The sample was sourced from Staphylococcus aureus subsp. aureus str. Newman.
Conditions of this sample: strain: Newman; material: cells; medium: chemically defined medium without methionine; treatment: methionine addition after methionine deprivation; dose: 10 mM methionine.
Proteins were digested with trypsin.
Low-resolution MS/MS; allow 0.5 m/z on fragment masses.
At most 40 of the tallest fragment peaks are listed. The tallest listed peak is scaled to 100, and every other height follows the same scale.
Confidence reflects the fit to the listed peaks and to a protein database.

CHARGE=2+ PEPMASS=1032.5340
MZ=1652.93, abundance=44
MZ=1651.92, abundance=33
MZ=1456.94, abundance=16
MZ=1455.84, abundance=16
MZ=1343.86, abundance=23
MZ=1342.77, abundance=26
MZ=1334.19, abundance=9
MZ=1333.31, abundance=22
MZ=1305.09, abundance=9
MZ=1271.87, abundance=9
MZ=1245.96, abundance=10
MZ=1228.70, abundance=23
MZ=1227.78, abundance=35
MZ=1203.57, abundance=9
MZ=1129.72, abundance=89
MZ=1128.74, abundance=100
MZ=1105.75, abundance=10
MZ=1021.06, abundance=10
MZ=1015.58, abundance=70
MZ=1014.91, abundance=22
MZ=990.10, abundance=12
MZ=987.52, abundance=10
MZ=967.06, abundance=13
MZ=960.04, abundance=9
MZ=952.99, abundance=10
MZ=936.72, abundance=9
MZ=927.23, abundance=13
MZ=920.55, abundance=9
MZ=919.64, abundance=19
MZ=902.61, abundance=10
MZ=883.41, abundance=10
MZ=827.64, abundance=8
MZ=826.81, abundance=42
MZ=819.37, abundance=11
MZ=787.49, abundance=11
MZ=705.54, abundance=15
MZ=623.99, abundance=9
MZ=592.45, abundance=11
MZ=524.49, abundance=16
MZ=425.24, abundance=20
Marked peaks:
| m/z | ion |
|---|---|
| 787.49 | y7 |
| 902.61 | y8 |
| 1128.74 | y10 |
| 1227.78 | y11 |
| 1342.77 | y12 |
| 1455.84 | y13 |
| 1651.92 | y15 |
| 826.81 | y15 2+ |
| 883.41 | y16 2+ |
| 936.72 | b8 |
| 592.45 | b5-NH3 |
| 705.54 | b6-NH3 |
| 919.64 | b8-NH3 |
| 1015.58 | b9-H2O |
| 920.55 | b8-NH3 iso1 |
| 1129.72 | y10 iso1 |
| 1228.70 | y11 iso1 |
| 1343.86 | y12 iso1 |
| 1456.94 | y13 iso1 |
Candidate: (+57.02)-QNLPVLDVPEDVVEEGVR, probability 30% or another sequence or form, probability 70%
Measured neutral mass: 2063.053 Da